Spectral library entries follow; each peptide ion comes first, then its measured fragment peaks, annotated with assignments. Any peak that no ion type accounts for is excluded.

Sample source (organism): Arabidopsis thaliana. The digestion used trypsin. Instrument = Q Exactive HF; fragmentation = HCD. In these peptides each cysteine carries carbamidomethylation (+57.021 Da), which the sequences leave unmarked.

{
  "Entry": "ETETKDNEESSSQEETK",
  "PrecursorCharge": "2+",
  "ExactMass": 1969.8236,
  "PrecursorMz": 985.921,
  "ms2": [[129.103,370,"y1-H2O+"],[130.087,65,"y1-NH3+"],[147.113,71,"y1+"],[213.088,90,"b2-H2O+"],[230.150,290,"y2-H2O+"],[231.098,76,"b2+"],[248.160,437,"y2+"],[342.130,74,"b3-H2O+"],[359.187,72,"y3-H2O+"],[377.203,131,"y3+"],[443.176,102,"b4-H2O+"],[506.249,108,"y4+"],[704.308,71,"b6+"],[806.355,285,"y14++"],[808.367,86,"y7+"],[895.399,319,"y8+"],[947.382,89,"b8+"],[976.914,713,"parent-H2O++"],[977.413,1000,"parent-NH3++"],[1024.450,126,"y9+"],[1267.517,116,"y11+"],[1382.548,315,"y12+"]]
}
Reliability: 99%